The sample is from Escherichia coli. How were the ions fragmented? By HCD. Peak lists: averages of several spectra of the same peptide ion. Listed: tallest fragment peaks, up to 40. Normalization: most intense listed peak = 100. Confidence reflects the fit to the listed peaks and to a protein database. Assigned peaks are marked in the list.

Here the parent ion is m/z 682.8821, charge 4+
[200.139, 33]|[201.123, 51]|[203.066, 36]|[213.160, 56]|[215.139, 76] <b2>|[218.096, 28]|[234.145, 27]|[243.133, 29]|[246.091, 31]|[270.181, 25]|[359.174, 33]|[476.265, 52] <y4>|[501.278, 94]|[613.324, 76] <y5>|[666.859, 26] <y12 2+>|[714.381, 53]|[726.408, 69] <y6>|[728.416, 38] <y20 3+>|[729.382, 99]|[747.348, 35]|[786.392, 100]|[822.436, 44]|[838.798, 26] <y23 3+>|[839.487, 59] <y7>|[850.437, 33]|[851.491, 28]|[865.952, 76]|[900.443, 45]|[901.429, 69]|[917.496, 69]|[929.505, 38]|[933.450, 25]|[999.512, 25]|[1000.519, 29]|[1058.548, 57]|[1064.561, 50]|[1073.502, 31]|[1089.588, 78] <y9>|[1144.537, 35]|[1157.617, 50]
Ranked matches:
1) ITTETPEKLKAALGSVSYIIHGLMR | 90%
Molecular formula: C122H206N32O36S | Monoisotopic mass: 2727.4993 Da | Share of listed intensity explained: 26% | Protein match: Lipid kinase YegS (yegS, P76407) | Residues: 147-171 | Taxon: Escherichia coli | Order not fixed by the main ion series: I1-T2, T3-T5, P6-L13, G14-V16, S17-Y18, G22-R25